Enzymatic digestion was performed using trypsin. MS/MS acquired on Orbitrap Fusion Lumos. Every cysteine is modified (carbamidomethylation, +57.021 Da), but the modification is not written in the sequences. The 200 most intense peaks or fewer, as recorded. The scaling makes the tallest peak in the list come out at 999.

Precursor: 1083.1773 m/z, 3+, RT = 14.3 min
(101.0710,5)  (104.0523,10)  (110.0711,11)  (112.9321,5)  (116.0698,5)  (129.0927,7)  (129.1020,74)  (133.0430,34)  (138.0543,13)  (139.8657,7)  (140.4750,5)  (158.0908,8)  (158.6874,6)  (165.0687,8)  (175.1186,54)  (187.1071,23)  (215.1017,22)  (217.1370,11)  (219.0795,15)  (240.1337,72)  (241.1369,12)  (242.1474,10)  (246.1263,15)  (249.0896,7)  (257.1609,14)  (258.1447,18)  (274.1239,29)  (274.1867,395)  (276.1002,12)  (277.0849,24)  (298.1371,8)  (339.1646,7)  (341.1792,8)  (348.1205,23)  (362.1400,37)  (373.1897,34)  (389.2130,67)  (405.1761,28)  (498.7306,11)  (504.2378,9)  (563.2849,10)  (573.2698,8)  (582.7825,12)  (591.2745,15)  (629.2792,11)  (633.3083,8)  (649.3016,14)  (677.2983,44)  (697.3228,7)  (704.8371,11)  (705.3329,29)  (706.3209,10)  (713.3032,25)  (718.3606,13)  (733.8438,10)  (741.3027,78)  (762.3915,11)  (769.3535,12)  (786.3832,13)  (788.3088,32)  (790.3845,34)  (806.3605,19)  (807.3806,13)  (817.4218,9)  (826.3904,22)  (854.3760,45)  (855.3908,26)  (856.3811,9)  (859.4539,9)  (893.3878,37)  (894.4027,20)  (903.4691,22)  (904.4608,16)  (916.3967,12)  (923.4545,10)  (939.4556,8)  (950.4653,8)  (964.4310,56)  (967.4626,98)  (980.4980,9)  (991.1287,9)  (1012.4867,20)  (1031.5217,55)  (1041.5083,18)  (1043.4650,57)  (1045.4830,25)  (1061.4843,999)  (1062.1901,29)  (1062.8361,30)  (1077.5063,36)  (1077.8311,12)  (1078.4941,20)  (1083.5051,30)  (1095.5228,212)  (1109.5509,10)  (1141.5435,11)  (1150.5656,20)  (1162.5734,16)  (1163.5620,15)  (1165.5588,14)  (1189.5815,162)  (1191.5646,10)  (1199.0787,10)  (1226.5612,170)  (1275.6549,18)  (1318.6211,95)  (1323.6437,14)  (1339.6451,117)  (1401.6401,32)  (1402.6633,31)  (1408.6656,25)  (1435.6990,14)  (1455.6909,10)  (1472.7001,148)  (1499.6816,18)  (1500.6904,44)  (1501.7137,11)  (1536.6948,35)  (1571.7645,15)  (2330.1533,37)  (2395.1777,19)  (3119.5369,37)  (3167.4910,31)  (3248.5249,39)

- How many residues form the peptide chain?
  Residues: 28.

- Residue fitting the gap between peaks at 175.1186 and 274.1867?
  Observed 99.0681, residue mass 99.0684, matched to valine (V).

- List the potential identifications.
  DVM(ox)QNHLLQMLCLVAM(ox)EKPASTNSDDVR
Confidence in the match: 0.99
Could also be: none

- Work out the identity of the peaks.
  175.1186 -> y1, 274.1867 -> y2, 389.2130 -> y3, 504.2378 -> y4, 591.2745 -> y5, 806.3605 -> y7, 893.3878 -> y8, 964.4310 -> y9, 1061.4843 -> y10, 1189.5815 -> y11, 1318.6211 -> y12, 1536.6948 -> y14, 215.1017 -> b2, 362.1400 -> b3, 741.3027 -> b6, 854.3760 -> b7, 967.4626 -> b8, 1095.5228 -> b9, 1226.5612 -> b10, 1339.6451 -> b11, 1499.6816 -> b12, 158.0908 -> y1-NH3, 257.1609 -> y2-NH3, 1043.4650 -> y10-H2O, 1472.7001 -> y14-CH4SO, 1571.7645 -> y15-CH4SO, 2330.1533 -> y21-CH4SO, 298.1371 -> b3-CH4SO, 677.2983 -> b6-CH4SO, 790.3845 -> b7-CH4SO, 903.4691 -> b8-CH4SO, 1031.5217 -> b9-CH4SO, 1078.4941 -> b9-NH3, 1275.6549 -> b11-CH4SO, 187.1071 -> a2, 713.3032 -> a6, 826.3904 -> a7, 1077.5063 -> parent-NH3+++, 219.0795 -> internal-AM(ox), 240.1337 -> internal-EK-H2O, 242.1474 -> internal-LQ, 246.1263 -> internal-LC-CO, 249.0896 -> internal-M(ox)E-CO, 258.1447 -> internal-EK, 274.1239 -> internal-LC, 276.1002 -> internal-M(ox)Q, 277.0849 -> internal-M(ox)E, 348.1205 -> internal-AM(ox)E, 373.1897 -> internal-LQM, 405.1761 -> internal-M(ox)EK, 101.0710 -> immonium Q, 104.0523 -> immonium M, 110.0711 -> immonium H, 133.0430 -> immonium C(cam), 241.1369 -> internal-EK-H2O M+1

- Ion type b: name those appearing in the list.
  b2, b3, b6, b7, b8, b9, b10, b11 and b12.

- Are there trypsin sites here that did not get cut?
  None.

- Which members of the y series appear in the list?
  y1, y2, y3, y4, y5, y7, y8, y9, y10, y11, y12 and y14.